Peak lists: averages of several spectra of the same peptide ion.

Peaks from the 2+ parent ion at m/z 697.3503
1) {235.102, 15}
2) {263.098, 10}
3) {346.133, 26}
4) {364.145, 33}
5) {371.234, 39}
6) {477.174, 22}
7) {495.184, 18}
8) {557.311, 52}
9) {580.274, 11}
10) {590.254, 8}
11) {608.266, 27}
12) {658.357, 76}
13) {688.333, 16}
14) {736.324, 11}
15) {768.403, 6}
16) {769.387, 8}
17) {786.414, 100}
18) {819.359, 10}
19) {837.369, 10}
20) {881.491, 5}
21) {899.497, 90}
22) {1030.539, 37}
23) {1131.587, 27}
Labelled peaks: 235.102 (a2), 263.098 (b2), 346.133 (b3-H2O), 364.145 (b3), 371.234 (y3), 477.174 (b4-H2O), 495.184 (b4), 557.311 (y4), 580.274 (a5), 590.254 (b5-H2O), 608.266 (b5), 658.357 (y5), 688.333 (p-H2O++), 736.324 (b6), 768.403 (y6-H2O), 769.387 (y6-NH3), 786.414 (y6), 819.359 (b7-H2O), 837.369 (b7), 881.491 (y7-H2O), 899.497 (y7), 1030.539 (y8), 1131.587 (y9)
Peptide call: N(deam)FTMLQTWPVR
Match probability: 0.99
Elemental formula: C64H96N16O17S
Monoisotopic mass: 1392.6860 Da
Share of listed intensity explained: 100%
Stretches of unproven order: N1-F2, P9-R11

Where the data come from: Organism of origin: Zea mays. Acquired with CID fragmentation.